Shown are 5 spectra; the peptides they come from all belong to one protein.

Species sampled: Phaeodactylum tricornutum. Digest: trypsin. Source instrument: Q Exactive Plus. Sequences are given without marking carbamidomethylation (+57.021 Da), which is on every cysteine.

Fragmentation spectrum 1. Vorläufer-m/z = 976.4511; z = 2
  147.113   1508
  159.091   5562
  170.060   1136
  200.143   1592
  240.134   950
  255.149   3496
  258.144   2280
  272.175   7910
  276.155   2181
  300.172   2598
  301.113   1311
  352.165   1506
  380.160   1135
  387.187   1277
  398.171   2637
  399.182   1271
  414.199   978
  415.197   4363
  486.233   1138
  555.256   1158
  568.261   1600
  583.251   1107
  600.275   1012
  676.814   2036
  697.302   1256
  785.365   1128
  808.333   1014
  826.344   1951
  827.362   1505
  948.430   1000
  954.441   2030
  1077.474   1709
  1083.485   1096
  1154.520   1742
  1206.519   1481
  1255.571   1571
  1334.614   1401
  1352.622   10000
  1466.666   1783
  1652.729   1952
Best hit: WLDANPTAEKEEYEEK
Certainty: very strong
Runners-up: none in contention
Fragment annotation: 1352.62 is y11+, 272.18 is a2+, 159.09 is immonium W, 415.20 is b3+, 300.17 is b2+, 258.14 is y2-H2O+, 276.16 is y2+, 676.81 is y11++, 954.44 is y7+, 1652.73 is y14+, 826.34 is y6+, 1466.67 is y12+, 1154.52 is y9+, 568.26 is y4+, 147.11 is y1+, 1334.61 is y11-H2O+, 301.11 is int(DAN), 387.19 is y3-H2O+, 697.30 is y5+, 486.23 is b4+, 583.25 is b5-NH3+, 1083.49 is y8+, 808.33 is y6-H2O+, 600.28 is b5+, 414.20 is int(LDAN)

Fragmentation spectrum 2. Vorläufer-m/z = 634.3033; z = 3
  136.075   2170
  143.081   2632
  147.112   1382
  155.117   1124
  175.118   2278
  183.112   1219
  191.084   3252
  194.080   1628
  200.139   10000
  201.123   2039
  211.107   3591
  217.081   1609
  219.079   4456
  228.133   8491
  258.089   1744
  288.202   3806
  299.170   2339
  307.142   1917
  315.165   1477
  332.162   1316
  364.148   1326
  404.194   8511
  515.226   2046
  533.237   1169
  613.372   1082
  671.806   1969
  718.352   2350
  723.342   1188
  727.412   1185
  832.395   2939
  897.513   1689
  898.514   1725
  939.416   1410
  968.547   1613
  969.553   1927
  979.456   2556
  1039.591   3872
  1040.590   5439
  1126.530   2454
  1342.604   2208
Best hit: VQSMLSEFFNGKEPCK
Certainty: very strong
Runners-up: none in contention
Fragment annotation: 200.14 is a2+, 404.19 is y3+, 228.13 is b2+, 219.08 is int(SM), 211.11 is b2-NH3+, 191.08 is int(SM-CO), 832.40 is y7+, 979.46 is y8+, 1126.53 is y9+, 718.35 is y6+, 1342.60 is y11+, 515.23 is y4-H2O+, 201.12 is int(LS), 671.81 is y11++, 307.14 is y2+, 258.09 is int(PC), 217.08 is int(SE), 315.17 is b3+, 147.11 is y1+, 364.15 is int(SEF), 332.16 is int(SML), 183.11 is int(LS-H2O), 533.24 is y4+

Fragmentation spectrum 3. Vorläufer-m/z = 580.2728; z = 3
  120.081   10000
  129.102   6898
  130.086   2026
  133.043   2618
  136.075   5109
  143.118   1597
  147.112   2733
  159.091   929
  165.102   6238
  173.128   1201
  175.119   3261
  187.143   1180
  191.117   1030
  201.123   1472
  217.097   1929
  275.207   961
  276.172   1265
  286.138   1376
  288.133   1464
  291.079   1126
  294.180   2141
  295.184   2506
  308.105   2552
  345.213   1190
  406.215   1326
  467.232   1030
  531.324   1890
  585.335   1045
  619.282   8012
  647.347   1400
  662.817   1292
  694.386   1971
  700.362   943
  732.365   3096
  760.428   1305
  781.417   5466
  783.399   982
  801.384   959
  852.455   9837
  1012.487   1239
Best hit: ARFEDLCM(+15.99)DYFKK
Certainty: strong
Runners-up: none in contention
Fragment annotation: 120.08 is immonium F, 619.28 is b5+, 129.10 is y1-H2O+, 136.08 is immonium Y, 732.37 is b6+, 147.11 is y1+, 133.04 is immonium C(cam), 130.09 is y1-NH3+, 585.34 is y4+, 783.40 is y6-CH4SO+, 275.21 is y2+, 700.36 is y5+

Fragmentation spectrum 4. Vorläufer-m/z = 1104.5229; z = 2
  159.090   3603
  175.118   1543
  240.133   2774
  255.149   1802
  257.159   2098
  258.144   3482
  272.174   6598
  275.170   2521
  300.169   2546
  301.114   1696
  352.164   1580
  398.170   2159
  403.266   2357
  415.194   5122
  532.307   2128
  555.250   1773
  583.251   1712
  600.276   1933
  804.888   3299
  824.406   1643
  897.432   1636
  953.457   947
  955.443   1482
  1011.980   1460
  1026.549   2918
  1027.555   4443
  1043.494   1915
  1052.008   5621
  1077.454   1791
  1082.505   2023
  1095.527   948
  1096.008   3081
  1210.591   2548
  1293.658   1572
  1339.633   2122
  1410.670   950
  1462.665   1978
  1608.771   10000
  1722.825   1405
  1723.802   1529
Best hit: WLDANPTAEKEEYEEKQK
Certainty: very strong
Runners-up: none in contention
Fragment annotation: 1608.77 is y13+, 272.17 is a2+, 415.19 is b3+, 159.09 is immonium W, 258.14 is y2-NH3+, 804.89 is y13++, 1096.01 is p-NH3++, 1210.59 is y9+, 300.17 is b2+, 275.17 is y2+, 403.27 is y3+, 532.31 is y4+, 1339.63 is y10+, 257.16 is y2-H2O+, 1082.51 is y8+, 600.28 is b5+, 583.25 is b5-NH3+, 301.11 is int(DAN), 824.41 is y6+, 897.43 is y15++, 1722.83 is y14+, 1410.67 is y11+, 1095.53 is p-H2O++, 953.46 is y7+

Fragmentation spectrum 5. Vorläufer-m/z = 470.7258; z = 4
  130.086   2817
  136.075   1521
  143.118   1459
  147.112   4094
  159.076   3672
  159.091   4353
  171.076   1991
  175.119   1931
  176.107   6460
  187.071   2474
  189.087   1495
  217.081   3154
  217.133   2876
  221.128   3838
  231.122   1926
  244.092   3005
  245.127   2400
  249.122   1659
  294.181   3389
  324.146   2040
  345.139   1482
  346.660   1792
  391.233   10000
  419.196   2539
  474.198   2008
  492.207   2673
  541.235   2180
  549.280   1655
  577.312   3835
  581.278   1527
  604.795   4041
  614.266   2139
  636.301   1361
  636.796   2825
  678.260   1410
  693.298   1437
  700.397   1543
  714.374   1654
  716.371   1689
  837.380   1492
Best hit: FTDAGVQGDM(+15.99)KHWPFK
Certainty: very strong
Runners-up: none in contention
Fragment annotation: 391.23 is y3+, 159.09 is immonium W, 147.11 is y1+, 221.13 is a2+, 577.31 is y4+, 159.08 is int(DA-CO), 294.18 is y2+, 217.08 is int(TD), 244.09 is int(DAG), 217.13 is int(PF-CO), 636.80 is y10-NH3++, 130.09 is y1-NH3+, 492.21 is b5+, 187.07 is int(DA), 245.13 is int(PF), 324.15 is int(HW), 474.20 is b5-H2O+, 249.12 is b2+, 549.28 is y9-CH4SO++, 714.37 is y5+, 581.28 is y9++, 189.09 is int(TD-CO), 345.14 is int(TDAG), 636.30 is y10-H2O++

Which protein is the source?
Protein heat shock protein Hsp70 (HSP70A, B7FQ84).

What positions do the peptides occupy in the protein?
FTDAGVQGDMKHWPFK (79-94), ARFEDLCMDYFKK (301-313), VQSMLSEFFNGKEPCK (347-362), WLDANPTAEKEEYEEK (582-597), WLDANPTAEKEEYEEKQK (582-599).

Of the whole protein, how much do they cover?
63 of 653 residues; coverage 10%.